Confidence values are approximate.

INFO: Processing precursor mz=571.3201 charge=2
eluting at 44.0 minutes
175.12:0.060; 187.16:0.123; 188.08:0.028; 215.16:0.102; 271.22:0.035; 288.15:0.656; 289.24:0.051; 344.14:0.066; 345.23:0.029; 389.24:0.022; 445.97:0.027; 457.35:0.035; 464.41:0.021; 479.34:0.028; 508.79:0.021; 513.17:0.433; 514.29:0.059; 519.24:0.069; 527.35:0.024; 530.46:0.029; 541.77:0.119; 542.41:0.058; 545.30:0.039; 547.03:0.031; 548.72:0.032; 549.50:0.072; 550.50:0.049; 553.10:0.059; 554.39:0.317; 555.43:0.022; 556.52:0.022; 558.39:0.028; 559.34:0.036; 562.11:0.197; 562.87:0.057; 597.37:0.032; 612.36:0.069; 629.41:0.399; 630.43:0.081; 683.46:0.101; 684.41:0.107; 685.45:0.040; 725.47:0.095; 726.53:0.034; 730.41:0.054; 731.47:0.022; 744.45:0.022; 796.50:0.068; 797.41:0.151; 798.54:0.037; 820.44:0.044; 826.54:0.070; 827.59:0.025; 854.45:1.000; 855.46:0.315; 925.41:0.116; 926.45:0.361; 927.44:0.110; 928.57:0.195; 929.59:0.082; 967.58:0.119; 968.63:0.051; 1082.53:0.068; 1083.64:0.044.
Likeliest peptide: (cam)-RPSDVLEIR
Chance of being right: 0.80
Close rivals: -
Matched peaks: {"b7": 854.45, "y2": 288.15, "b4": 513.17, "y5": 629.41, "b7 13C": 855.46, "p-H2O++": 562.11, "y8": 928.57, "b8": 967.58, "b6": 725.47, "y8 13C": 929.59, "y5 13C": 630.43, "y1": 175.12, "b4 13C": 514.29, "b8 13C": 968.63, "y2-NH3": 271.22, "y4": 530.46, "y6": 744.45}

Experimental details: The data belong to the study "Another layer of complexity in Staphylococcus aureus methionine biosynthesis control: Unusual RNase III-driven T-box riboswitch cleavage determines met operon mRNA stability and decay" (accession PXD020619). The biological source of the sample is Staphylococcus aureus subsp. aureus str. Newman. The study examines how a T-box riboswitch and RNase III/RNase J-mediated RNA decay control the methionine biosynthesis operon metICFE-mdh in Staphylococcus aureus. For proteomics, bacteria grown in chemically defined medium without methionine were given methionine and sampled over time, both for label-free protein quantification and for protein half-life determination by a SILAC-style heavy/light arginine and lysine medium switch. Sample details: strain: Newman; material: cells; medium: chemically defined medium without methionine; treatment: methionine addition after methionine deprivation; dose: 10 mM methionine; time: 240 min after methionine addition; method: Orbitrap Elite, label-free. The protein sample was treated with trypsin for digestion. Fragment ions were generated by CID. Fragments were measured at unit resolution, so match them within 0.5 m/z.